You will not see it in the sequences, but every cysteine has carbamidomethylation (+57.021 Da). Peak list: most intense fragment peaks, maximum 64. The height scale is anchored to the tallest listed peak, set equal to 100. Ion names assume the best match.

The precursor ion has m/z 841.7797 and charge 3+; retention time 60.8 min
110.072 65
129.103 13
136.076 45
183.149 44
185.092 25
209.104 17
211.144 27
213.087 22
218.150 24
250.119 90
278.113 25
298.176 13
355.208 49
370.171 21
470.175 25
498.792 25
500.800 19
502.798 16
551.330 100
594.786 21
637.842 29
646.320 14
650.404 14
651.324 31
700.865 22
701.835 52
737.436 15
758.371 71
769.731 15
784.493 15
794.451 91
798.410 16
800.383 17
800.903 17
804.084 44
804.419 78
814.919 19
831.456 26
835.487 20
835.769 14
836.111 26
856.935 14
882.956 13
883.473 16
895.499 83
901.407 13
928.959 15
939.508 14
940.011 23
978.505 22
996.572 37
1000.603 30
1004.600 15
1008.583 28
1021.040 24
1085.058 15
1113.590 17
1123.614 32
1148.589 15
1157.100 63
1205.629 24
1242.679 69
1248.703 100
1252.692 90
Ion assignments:
  218.150 y2 +AK
  355.208 y3 +H
  551.330 y5 +PV
  650.404 y6 +V
  737.436 y7 +S
  794.451 y8 +G
  895.499 y9 +T
  1008.583 y10 +L
  1123.614 y11 +D
  882.956 y16 2+
  939.508 y17 2+ +L
  1021.040 y18 2+ +Y
  1113.590 y20 2+ +GQ
  1157.100 y21 2+ +S
  1205.629 y22 2+ +P
  804.084 y22 3+
  211.144 b2 +LP
  298.176 b3 +S
  646.320 b6 +GQY
  651.324 b11 2+
  700.865 b12 2+ +V
  758.371 b13 2+ +D
  814.919 b14 2+ +L
  1085.058 b20 2+
  129.103 y1-H2O
  1148.589 y21-NH3 2+
  856.935 b15-NH3 2+
  928.959 b17-NH3 2+
  978.505 b18-NH3 2+
  183.149 a2
  835.769 prec-H2O 3+
  836.111 prec-NH3 3+
  185.092 int PS
  209.104 int HA
  370.171 int PSGQ
  110.072 imm(H)
  136.076 imm(Y)
  804.419 y22 3+ 13C
  940.011 y17 2+ 13C
First choice: LPSGQYLQREEVDLTGSVPVHAK
Confidence: confident
Formula: C111H179N31O36 | Monoisotopic mass: 2522.3129 Da | Precursor error: +1.7 ppm | Matched intensity: 61% | Cleavages seen: 16 of 22 | Source protein: Leucine--tRNA ligase, mitochondrial (LARS2, Q15031) | Measured neutral mass: 2522.317 Da

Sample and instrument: Derived from Homo sapiens. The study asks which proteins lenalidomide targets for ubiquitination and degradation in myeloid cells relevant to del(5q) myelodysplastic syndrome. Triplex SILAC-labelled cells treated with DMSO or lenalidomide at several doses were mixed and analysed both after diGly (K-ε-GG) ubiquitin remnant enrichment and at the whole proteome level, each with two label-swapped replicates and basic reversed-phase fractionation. Recorded for this sample: extract: whole proteome; method: triplex SILAC (light/medium/heavy), basic reversed-phase fractionation, Q Exactive; silac mix: light DMSO, medium lenalidomide 1 uM, heavy lenalidomide 10 uM; fraction: 06. Peptides were produced with trypsin as the protease. The experiment used HCD for fragmentation.